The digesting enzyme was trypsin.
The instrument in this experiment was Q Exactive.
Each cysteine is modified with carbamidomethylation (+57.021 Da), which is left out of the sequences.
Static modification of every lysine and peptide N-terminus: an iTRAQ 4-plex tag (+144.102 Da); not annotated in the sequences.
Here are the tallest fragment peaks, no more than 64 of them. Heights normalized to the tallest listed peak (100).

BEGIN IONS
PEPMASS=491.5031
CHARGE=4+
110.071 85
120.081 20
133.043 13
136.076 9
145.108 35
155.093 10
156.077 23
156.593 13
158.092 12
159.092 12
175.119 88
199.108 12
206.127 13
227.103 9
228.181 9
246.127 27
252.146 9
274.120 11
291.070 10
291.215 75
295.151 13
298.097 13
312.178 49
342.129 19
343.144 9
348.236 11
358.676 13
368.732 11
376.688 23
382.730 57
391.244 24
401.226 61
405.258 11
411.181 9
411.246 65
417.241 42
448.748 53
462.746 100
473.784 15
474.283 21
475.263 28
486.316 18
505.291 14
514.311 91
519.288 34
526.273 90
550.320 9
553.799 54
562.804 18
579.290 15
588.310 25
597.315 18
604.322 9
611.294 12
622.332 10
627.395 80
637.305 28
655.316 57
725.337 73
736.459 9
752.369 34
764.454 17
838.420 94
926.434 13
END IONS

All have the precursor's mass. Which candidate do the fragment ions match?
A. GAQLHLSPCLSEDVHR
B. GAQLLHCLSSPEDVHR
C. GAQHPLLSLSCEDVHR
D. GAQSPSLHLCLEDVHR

Candidate B: GAQLLHCLSSPEDVHR.

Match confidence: almost certain
Peak labels: {"110.07": "imm(H)", "133.04": "imm(C(cam))", "145.11": "whole tag", "156.59": "y2++", "158.09": "y1-NH3", "175.12": "y1", "199.11": "int PE-CO", "206.13": "y3++", "227.10": "int PE", "246.13": "int CL-CO", "274.12": "int CL", "295.15": "y2-NH3", "298.10": "int HC", "312.18": "y2", "342.13": "int PED", "376.69": "y6++", "382.73": "b6++", "401.23": "b3", "411.18": "int LHC", "411.25": "y3", "462.75": "b7++", "486.32": "a4", "514.31": "b4", "519.29": "b8++", "526.27": "y4", "553.80": "b9-H2O++", "562.80": "b9++", "597.32": "b10-H2O++", "627.40": "b5", "637.31": "y5-H2O", "655.32": "y5", "736.46": "a6", "752.37": "y6", "764.45": "b6", "926.43": "y8"}